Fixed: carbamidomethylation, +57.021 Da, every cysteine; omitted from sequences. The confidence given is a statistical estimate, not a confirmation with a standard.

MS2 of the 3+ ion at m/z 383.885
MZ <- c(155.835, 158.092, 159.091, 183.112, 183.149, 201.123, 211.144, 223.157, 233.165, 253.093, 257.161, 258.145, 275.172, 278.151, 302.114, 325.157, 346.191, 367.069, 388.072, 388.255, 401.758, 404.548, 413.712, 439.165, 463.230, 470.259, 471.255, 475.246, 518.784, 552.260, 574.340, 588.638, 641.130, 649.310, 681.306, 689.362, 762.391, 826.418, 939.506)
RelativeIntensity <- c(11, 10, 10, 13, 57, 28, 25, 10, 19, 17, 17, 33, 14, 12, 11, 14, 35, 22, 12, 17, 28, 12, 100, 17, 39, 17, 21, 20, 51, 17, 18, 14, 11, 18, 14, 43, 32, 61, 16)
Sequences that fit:
* LPLHDWLQK	99%
PTMs: none
Molecular formula: C55H84N14O13
Intensity explained: 69%
Backbone bonds with an ion: 7 of 8
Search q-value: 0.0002
From protein: 5-methylthioadenosine/S-adenosylhomocysteine deaminase (mtaD, O66851)
Location: 74-82
Taxon: Aquifex aeolicus
Specificity: one end was not made by the enzyme
Order not shown by the fragments: Q8-K9
Ions assigned: 413.712 y_6 2+, 826.418 y_6, 183.149 a_2, 518.784 y_8 2+, 689.362 y_5, 463.230 internal PLHD, 346.191 y_8 3+, 258.145 y_2-NH3, 762.391 b_6, 211.144 b_2, 574.340 y_4, 649.310 internal PLHDW, 388.255 y_3, 552.260 internal LHDW, 470.259 y_7 2+, 257.161 y_2-H2O, 253.093 internal HD, 939.506 y_7, 275.172 y_2, 302.114 internal DW, 159.091 imm W

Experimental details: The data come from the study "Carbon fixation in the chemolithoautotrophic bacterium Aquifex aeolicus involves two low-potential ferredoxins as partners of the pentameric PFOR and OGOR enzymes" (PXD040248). The sample was obtained from Aquifex aeolicus. Sample details: strain: VF5; material: cells; medium: SME mineral medium with thiosulfate under H2/CO2; time: late exponential phase; extract: total protein extract (5% SDS), S-Trap digestion. Proteolysis: trypsin. Instrument used: Q Exactive. Fragmentation used: HCD.